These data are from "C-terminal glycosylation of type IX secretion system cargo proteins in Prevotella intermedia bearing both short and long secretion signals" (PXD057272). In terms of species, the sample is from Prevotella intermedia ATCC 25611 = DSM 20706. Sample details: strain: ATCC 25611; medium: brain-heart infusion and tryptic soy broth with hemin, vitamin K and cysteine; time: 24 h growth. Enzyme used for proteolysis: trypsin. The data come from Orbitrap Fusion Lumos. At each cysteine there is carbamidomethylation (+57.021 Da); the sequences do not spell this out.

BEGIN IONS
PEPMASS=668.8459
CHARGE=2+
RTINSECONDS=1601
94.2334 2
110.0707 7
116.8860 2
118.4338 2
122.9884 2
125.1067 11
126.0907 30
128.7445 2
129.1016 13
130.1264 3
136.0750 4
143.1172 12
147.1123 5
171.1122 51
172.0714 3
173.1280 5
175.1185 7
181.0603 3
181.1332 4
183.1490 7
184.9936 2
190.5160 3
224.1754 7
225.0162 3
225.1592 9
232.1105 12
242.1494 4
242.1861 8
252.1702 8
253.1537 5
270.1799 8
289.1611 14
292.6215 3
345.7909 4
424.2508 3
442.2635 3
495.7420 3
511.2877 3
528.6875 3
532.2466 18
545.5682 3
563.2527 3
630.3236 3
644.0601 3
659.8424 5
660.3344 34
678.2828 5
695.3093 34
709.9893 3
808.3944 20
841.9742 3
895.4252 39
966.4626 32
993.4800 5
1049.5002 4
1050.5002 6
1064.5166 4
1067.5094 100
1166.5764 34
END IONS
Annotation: 175.1185 y1 +R, 289.1611 y2 +N, 532.2466 y5 +GGE, 695.3093 y6 +Y, 808.3944 y7 +I, 895.4252 y8 +S, 966.4626 y9 +A, 1067.5094 y10 +T, 1166.5764 y11 +V, 171.1122 b1 +(+42.01)-K, 270.1799 b2 +V, 442.2635 b4 +TA, 678.2828 y6-NH3, 1049.5002 y10-H2O, 252.1702 b2-H2O, 253.1537 b2-NH3, 424.2508 b4-H2O, 511.2877 b5-H2O, 143.1172 a1, 242.1861 a2, 659.8424 prec-H2O^2, 660.3344 prec-NH3^2, 136.0750 Y immonium, 1050.5002 y10-H2O isotope
Putative IDs:
- (+42.01)-KVTASIYGGENR (strong)
Modifications: acetylation on the N-terminus; Chemical formula: C57H93N17O20; Calculated mass: 1335.6783 Da; Bonds covered: 9 of 11; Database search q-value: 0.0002; Organism: Prevotella intermedia; Neutral mass: 1335.677 Da